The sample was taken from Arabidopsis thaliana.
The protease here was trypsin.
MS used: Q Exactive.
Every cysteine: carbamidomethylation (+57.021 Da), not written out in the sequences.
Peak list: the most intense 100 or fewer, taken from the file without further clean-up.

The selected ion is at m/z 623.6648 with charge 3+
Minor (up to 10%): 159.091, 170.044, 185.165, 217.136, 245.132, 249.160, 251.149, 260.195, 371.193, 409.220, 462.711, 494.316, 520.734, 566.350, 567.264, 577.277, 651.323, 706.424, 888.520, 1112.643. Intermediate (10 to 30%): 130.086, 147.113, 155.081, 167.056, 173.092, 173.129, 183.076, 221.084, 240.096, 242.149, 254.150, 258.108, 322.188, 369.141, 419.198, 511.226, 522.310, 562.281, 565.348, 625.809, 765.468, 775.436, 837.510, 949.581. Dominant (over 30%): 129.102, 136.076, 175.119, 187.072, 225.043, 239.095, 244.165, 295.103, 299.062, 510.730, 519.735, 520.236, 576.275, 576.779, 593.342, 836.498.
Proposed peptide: EAGEIQEYLASLAHLPK (confidence 99%)
Elemental formula: C84H133N21O27
Monoisotopic mass: 1867.9680 Da
Intensity explained: 34%
Bond coverage: 8 of 16
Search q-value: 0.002
Measured neutral mass: 1867.973 Da
Order not shown by the fragments: E1-G3, E4-E7, S11-L12, A13-L15
Assignments: 147.11 = y1 +K | 244.17 = y2 +P | 565.35 = y5 +AHL | 765.47 = y7 +SL | 836.50 = y8 +A | 949.58 = y9 +L | 1112.64 = y10 +Y | 258.11 = b3 +EAG | 129.10 = y1-18 | 130.09 = y1-17 | 183.08 = b2-18 | 369.14 = b4-18 | 173.09 = a2 | 322.19 = int LAH | 371.19 = int EIQ | 409.22 = int SLAH | 136.08 = immonium Y | 566.35 = y5+i